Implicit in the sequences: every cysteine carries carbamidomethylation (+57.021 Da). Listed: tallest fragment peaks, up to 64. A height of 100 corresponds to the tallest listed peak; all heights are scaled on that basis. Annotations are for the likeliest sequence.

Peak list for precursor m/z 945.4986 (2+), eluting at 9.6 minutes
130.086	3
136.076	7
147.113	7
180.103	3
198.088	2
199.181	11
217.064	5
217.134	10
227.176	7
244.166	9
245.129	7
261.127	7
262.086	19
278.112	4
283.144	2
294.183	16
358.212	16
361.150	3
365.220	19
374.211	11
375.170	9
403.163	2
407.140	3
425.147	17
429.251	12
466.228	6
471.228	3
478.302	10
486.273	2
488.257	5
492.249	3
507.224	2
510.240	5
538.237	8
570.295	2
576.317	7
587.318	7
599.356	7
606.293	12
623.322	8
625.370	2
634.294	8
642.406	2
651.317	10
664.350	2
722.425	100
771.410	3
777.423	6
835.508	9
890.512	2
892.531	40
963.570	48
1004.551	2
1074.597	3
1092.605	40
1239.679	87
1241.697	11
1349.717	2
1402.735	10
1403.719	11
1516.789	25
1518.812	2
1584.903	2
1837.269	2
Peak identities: y1-NH3 = 130.086; imm(Y) = 136.076; y1 = 147.113; a2 = 199.181; int. PF-CO = 217.134; b2 = 227.176; int. PF = 245.129; int. LM[Oxidation] = 261.127; int. M[Oxidation]N = 262.086; int. NY = 278.112; y2 = 294.183; int. LPF = 358.212; y3 = 365.220; b3 = 374.211; int. LM[Oxidation]N = 375.170; int. M[Oxidation]NY = 425.147; int. PFLA = 429.251; b4-NH3 = 471.228; y4 = 478.302; b4 = 488.257; int. LM[Oxidation]NY = 538.237; int. PFLAF = 576.317; b5-CH4SO = 587.318; a5 = 623.322; y5 = 625.370; b5-NH3 = 634.294; b5 = 651.317; y6 = 722.425; y7 = 835.508; y8 = 892.531; y9 = 963.570; y10-H2O = 1074.597; y10 = 1092.605; y11 = 1239.679; y12 = 1402.735; y13 = 1516.789
Call: ILM[Oxidation]NYFEAGLPFLAFK
Posterior probability: 0.99
Could also be: n/a
Calculated monoisotopic mass: 1888.9797 Da; Backbone bonds with an ion: 14 of 15; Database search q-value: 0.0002; Species: Helicobacter pylori

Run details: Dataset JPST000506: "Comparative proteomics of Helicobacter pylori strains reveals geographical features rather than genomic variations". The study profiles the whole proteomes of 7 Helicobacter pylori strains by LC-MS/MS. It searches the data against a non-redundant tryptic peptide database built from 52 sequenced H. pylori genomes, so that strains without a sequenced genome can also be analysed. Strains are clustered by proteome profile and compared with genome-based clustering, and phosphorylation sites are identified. Conditions of this sample: organism: Helicobacter pylori. Cleaved with trypsin.